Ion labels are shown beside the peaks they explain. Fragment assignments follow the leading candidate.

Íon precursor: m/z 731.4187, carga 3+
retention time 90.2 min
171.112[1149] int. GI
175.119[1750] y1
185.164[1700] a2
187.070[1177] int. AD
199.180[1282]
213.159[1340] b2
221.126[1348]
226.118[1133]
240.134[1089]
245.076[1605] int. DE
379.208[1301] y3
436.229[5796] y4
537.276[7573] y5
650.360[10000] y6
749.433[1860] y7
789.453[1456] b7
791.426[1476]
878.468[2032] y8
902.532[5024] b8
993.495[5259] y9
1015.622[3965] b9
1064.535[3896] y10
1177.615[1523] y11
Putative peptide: IVDKYGILLLADEVITGFGR
Posterior probability: 0.99
Not ruled out: none found
Calculated mass: 2191.2253 Da
Matched intensity: 90%
Backbone bonds with an ion: 13 of 19
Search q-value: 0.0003

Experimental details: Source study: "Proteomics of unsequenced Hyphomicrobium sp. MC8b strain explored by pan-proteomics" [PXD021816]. Sample from Hyphomicrobium sp. MC8b. Proteolysis: trypsin. Instrument: Q Exactive HF.